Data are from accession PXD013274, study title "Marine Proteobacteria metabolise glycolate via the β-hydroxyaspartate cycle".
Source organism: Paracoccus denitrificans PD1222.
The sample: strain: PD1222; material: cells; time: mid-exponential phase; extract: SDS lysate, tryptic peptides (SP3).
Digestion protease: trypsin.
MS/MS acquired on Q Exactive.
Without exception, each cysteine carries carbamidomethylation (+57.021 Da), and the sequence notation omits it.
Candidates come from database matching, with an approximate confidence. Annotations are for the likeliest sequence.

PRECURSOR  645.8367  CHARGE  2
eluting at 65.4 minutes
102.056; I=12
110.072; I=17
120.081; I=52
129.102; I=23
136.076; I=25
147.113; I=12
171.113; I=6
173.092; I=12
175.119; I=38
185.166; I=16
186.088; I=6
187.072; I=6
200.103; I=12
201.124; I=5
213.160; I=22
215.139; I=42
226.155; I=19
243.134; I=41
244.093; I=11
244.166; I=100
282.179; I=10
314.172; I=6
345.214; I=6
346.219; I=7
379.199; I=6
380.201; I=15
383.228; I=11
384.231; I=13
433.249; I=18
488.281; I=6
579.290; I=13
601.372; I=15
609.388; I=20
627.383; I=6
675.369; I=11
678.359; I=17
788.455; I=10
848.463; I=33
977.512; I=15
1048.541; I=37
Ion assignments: 120.081 -> imm. F | 215.139 -> a2 | 243.134 -> b2 | 175.119 -> y1 | 1048.541 -> y9 | 848.463 -> y7 | 678.359 -> y5 | 977.512 -> y8 | 579.290 -> y4 | 102.056 -> imm. E | 314.172 -> b3
Peptide call: LEAEGLVEFQR - 99%
Formula: C57H91N15O19 | Intensity explained: 41% | Cleavages seen: 6 of 10 | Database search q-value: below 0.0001 | Source protein: Transcriptional regulator, GntR family (Pden_1183, A1B194) | Residues: 63-73 | Species: Paracoccus denitrificans | Precursor neutral mass: 1289.659 Da | Residues the ladder does not order: L1-E2, G5-L6, E8-Q10